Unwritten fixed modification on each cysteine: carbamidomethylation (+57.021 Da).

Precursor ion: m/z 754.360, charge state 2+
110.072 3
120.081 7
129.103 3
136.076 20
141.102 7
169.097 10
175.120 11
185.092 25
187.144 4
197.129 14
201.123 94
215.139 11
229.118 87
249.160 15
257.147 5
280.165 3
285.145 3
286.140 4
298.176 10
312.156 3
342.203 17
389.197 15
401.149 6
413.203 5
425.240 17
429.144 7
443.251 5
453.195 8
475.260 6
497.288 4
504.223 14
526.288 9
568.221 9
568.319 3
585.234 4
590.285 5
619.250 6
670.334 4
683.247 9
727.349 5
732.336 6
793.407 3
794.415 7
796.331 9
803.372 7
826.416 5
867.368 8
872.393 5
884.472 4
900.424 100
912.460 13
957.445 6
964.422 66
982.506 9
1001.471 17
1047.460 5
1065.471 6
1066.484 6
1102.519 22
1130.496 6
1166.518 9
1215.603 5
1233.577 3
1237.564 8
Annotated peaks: 175.12 y1 | 453.20 y3 | 568.22 y4 | 683.25 y5 | 796.33 y6 | 867.37 y7 | 964.42 y8 | 1065.47 y9 | 1166.52 y10 | 229.12 b2 | 342.20 b3 | 443.25 b4 | 389.20 y3-CH4SO | 504.22 y4-CH4SO | 619.25 y5-CH4SO | 732.34 y6-CH4SO | 803.37 y7-CH4SO | 900.42 y8-CH4SO | 1001.47 y9-CH4SO | 1047.46 y9-H2O | 1102.52 y10-CH4SO | 1215.60 y11-CH4SO | 425.24 b4-H2O | 526.29 b5-H2O | 201.12 a2 | 141.10 internal-PA-CO | 169.10 internal-PA | 187.14 internal-LT-CO | 197.13 internal-LT-H2O | 215.14 internal-LT
Rank 1: DILTTPAIDDMM(ox)R (50%); or DILTTPAIDDM(ox)MR (50%)
These differ only in where the modification sits.
Neutral mass: 1506.705 Da

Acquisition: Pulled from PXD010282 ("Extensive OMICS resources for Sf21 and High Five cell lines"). Species in the dataset: Spodoptera frugiperda and Trichoplusia ni. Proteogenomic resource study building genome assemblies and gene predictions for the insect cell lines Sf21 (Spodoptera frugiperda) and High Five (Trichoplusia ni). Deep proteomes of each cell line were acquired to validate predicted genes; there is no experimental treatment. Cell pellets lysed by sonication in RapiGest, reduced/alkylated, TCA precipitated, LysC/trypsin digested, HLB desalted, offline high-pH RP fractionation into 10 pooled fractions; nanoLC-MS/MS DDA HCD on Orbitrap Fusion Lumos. Recorded for this sample: strain: Sf21; material: cells; extract: tryptic peptides, high pH reversed-phase prefractionated; method: MaxQuant Andromeda peak list, HCD FTMS. Digestion of the proteins employed trypsin. The peak lists were processed by MaxQuant, which moves fragments of known charge to their 1+ m/z.